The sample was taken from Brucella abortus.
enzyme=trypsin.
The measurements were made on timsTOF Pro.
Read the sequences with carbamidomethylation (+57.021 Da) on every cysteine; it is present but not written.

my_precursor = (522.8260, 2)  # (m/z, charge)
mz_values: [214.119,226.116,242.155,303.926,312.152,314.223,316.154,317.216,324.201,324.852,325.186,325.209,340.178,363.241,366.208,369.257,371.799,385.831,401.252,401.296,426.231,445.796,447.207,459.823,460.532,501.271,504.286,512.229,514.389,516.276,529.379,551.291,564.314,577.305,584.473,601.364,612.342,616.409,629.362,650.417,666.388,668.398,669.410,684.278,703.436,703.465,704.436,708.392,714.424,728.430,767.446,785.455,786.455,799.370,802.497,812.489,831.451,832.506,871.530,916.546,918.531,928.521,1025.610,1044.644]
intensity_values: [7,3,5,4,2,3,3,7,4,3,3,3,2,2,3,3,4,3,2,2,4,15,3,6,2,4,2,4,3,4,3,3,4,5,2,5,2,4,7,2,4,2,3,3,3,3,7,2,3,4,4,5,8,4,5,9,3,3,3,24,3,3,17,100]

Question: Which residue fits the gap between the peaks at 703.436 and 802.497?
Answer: Gap: 99.061 | Match: valine (V) | Residue mass: 99.068

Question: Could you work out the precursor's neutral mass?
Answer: A neutral mass of 1043.637 Da follows from (m/z − 1.00728) × 2.

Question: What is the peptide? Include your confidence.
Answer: KNVSSLVGLK (99%)

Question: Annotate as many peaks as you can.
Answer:
- prec, 1044.644
- y9, 916.546
- y3, 317.216
- b6, 629.362
- a6, 601.364
- y8, 802.497
- b8, 785.455
- b7, 728.430
- b3-H2O, 324.201
- b8-H2O, 767.446
- b5, 516.276
- y6, 616.409
- a3, 314.223
- b2-NH3, 226.116
- y5, 529.379
- y7, 703.436
- b3-NH3, 325.186
- b6-NH3, 612.342

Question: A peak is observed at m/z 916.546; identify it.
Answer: m/z 916.546 is assigned as y9, that is, the last 9 residues (NVSSLVGLK), charge 1+.

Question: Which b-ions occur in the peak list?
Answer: b5, b6, b7 and b8.

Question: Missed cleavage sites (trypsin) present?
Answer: 1, located after K1.

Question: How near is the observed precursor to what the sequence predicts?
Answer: Computed m/z 522.8242, giving +3.4 ppm error.